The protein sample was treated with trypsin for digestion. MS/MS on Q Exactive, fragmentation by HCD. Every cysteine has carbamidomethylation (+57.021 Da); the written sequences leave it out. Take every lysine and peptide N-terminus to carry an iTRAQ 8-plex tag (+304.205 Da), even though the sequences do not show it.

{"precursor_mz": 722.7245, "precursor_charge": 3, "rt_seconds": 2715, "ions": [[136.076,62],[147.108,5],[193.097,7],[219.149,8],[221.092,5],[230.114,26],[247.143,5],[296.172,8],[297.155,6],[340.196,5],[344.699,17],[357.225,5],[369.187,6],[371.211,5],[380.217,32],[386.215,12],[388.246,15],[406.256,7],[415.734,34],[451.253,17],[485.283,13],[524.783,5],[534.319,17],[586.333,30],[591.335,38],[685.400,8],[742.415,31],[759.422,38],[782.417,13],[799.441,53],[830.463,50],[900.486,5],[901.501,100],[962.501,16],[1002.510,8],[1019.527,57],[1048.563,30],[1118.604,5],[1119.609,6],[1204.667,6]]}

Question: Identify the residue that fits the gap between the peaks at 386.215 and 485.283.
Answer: The gap equals 99.068 and corresponds to valine (V), which has a residue mass of 99.068.

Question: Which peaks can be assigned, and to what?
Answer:
- y2 +PN, 230.114
- y3 +R, 386.215
- y4 +V, 485.283
- y5 +T, 586.333
- y6 +V, 685.400
- y7 +G, 742.415
- y8 +G, 799.441
- y9 +Y, 962.501
- y10 +G, 1019.527
- y11 +V, 1118.604
- b1 +T, 406.256
- b2 +Q, 534.319
- b3 +G, 591.335
- b5 +PA, 759.422
- b6 +A, 830.463
- b7 +A, 901.501
- b8 +F, 1048.563
- b10 +VG, 1204.667
- y3-NH3, 369.187
- y8-NH3, 782.417
- y10-NH3, 1002.510
- int GY-CO, 193.097
- int FV-CO, 219.149
- int GY, 221.092
- int FV, 247.143
- int GPAA, 297.155
- int TVR, 357.225
- immonium Y, 136.076
- y11 isotope, 1119.609

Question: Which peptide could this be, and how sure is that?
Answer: TQGPAAAFVGYGGVTVRPN
Conf.: very high

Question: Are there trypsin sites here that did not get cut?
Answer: Missed cleavages: none.

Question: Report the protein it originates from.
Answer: phosphoserine phosphatase (PCOR1329_LOCUS36583, A0ABN9T8E8, Prorocentrum cordatum), residues 257 to 275; number of other genes with the same peptide: 2.

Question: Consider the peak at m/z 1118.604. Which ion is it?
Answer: Ion y11 is the peak at m/z 1118.604: the last 11 residues (VGYGGVTVRPN), charge 1+.

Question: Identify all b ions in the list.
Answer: b1, b2, b3, b5, b6, b7, b8 and b10.